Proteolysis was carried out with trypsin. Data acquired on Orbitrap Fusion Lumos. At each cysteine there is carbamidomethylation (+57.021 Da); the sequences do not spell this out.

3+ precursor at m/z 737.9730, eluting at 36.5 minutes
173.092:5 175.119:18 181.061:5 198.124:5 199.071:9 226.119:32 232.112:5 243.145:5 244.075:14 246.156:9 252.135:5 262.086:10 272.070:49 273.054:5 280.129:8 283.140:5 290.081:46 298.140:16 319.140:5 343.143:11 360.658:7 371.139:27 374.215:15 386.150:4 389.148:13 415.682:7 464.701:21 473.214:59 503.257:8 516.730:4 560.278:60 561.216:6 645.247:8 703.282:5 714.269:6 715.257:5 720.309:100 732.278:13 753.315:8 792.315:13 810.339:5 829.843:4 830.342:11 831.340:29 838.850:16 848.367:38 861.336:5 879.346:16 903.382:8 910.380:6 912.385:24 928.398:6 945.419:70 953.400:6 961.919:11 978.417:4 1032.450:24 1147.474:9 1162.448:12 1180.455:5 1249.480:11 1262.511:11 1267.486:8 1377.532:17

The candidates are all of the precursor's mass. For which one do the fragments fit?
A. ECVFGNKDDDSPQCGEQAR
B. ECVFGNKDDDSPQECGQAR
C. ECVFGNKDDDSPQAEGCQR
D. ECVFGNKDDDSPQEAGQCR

The peptide is ECVFGNKDDDSPQCGEQAR (A).

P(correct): 99%
Fragment annotation:
175.12	y1
198.12	internal PQ-CO
226.12	internal PQ
243.15	internal NK
246.16	y2
252.14	y4^2
262.09	a2
272.07	b2-H2O
290.08	b2
319.14	internal FGN
360.66	y6^2
371.14	b3-H2O
374.22	y3
386.15	internal PQC
389.15	b3
415.68	y7-H2O^2
464.70	y8-NH3^2
473.21	y8^2
503.26	y4
516.73	y9^2
560.28	y5
703.28	y6-NH3
720.31	y6
753.32	y13^2
810.34	y14^2
829.84	y15-H2O^2
831.34	y7-NH3
838.85	y15^2
848.37	y7
903.38	y16-H2O^2
912.39	y16^2
928.40	y8-NH3
945.42	y8
953.40	y17-NH3^2
961.92	y17^2
1032.45	y9
1147.47	y10
1162.45	b10-H2O
1180.46	b10
1249.48	b11-H2O
1262.51	y11
1267.49	b11
1377.53	y12